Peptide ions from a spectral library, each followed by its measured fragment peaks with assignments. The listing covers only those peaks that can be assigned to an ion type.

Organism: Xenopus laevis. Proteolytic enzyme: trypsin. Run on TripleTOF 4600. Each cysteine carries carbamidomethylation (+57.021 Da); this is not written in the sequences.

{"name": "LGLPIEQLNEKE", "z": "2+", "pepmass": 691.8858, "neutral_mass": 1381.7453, "mz_array": [276.1571,371.1958,387.1901,405.1978,468.2473,493.2452,519.2468,615.3080,760.3972,871.4157,889.4329,1099.5710,1212.6526], "intensity_array": [19.8,10.4,13.2,13.1,22.0,5.9,17.7,5.5,13.8,13.1,42.6,100.0,14.9], "ion": ["y2","IEQ internal","y3-18","y3","PIEQ internal","y8-17(2+)","y4","y5-17","y6","y7-18","y7","y9","y10"]}
ID confidence: confident

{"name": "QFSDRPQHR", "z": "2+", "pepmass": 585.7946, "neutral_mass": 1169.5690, "mz_array": [248.1416,347.1940,460.1918,537.2841,576.7949,617.2669,634.3043,693.3970,731.3585,878.4359,968.4845,979.4543,996.4835], "intensity_array": [8.6,45.9,18.9,48.3,100.0,10.9,13.8,6.9,8.6,24.1,30.4,17.8,34.5], "ion": ["a2","y5(2+)","b4-18","y4","prec-18(2+)","b5-17","b5","y5","b6","y7-17","a8","b8-17","b8"]}
ID confidence: probable

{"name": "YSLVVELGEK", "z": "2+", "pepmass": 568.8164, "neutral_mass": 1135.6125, "mz_array": [223.1078,251.1037,333.1723,346.1750,364.1832,446.2617,575.3012,674.3854,773.4409,886.5348,973.5616], "intensity_array": [25.5,37.3,30.9,25.5,17.9,16.4,35.4,100.0,94.5,41.8,31.8], "ion": ["a2","b2","y3","b3-18","b3","y4","y5","y6","y7","y8","y9"]}
ID confidence: confident

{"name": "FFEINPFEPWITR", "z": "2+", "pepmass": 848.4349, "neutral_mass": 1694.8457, "mz_array": [245.1281,267.1491,277.1178,284.1410,295.1437,357.1775,374.1725,397.2234,406.1754,424.1876,575.3304,651.3055,655.3616,672.3867,783.4089,801.4299,948.4949,1028.5352,1045.5474,1142.5636,1159.6011,1272.6759,1383.7229,1384.6921,1401.7256], "intensity_array": [5.3,65.9,20.0,10.8,54.5,5.9,6.5,7.1,3.6,52.1,4.1,5.0,9.5,90.4,11.3,14.8,17.2,7.1,7.7,14.2,100.0,36.9,6.5,3.6,19.7], "ion": ["PF internal","a2","FE internal","PW internal","b2","EIN internal","PFE internal","PWI internal","b3-18","b3","y4","b5","y5-17","y5","y6-18","y6","y7","y8-17","y8","y9-17","y9","y10","y11-18","y11-17","y11"]}
ID confidence: confident

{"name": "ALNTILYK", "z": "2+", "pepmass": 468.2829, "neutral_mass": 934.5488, "mz_array": [310.1901,423.2606,536.3431,637.3970,733.4319,751.4405,847.4819,864.5328], "intensity_array": [12.9,10.0,12.1,31.4,29.3,100.0,8.3,7.1], "ion": ["y5-18(2+)","y3","y4","y5","y6-18","y6","y7-17","y7"]}
ID confidence: confident

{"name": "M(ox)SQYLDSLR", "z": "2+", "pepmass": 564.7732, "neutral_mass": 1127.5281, "mz_array": [207.0794,235.0750,288.2042,299.1384,358.2164,363.1320,375.2372,472.2540,490.2632,498.2017,526.2036,603.3490,639.2877,749.4001,766.4143,841.3525,876.4682,877.4482,894.4734,963.4930,981.5067,1128.5428], "intensity_array": [6.9,14.0,3.8,6.1,2.7,18.3,39.5,2.0,48.8,3.9,3.7,65.4,2.2,2.9,100.0,1.4,3.7,24.6,42.2,7.0,30.9,31.3], "ion": ["a2","b2","y2","b3-64","y3-17","b3","y3","y4-18","y4","a4","b4","y5","b5","y6-17","y6","b7","y7-18","y7-17","y7","y8-18","y8","prec"]}
ID confidence: confident